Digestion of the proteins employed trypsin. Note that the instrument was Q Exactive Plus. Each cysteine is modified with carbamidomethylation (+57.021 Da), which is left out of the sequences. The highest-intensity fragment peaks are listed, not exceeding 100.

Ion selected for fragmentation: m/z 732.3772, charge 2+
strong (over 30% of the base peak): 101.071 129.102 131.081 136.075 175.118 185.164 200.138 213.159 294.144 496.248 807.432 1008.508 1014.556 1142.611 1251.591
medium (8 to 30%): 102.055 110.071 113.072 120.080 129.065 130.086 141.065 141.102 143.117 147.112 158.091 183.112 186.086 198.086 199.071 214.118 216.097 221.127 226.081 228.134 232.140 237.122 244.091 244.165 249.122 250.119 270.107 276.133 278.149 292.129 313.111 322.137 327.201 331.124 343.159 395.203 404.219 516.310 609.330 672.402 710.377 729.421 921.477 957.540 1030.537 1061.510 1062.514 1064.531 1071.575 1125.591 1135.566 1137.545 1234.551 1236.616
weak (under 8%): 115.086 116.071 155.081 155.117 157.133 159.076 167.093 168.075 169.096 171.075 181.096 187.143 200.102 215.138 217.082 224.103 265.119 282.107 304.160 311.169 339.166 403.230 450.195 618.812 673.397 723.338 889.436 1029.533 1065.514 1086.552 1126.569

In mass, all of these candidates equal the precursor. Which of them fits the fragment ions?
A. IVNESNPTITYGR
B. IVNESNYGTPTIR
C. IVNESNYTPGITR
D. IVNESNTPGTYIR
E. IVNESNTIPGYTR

Answer: A (IVNESNPTITYGR). Ion types: b and y; matched: 14 for A, 9 for B, 9 for C, 10 for D and 10 for E.

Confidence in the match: very high
Fragment matches: 175.118 y1, 232.140 y2, 395.203 y3, 496.248 y4, 609.330 y5, 710.377 y6, 807.432 y7, 404.219 y7^2+, 921.477 y8, 1008.508 y9, 1137.545 y10, 1251.591 y11, 213.159 b2, 327.201 b3, 158.091 y1-NH3, 1234.551 y11-NH3, 185.164 a2, 313.111 NES-H2O internal, 322.137 TYG internal, 331.124 NES internal, 343.159 VNE internal, 102.055 imm(E), 136.075 imm(Y)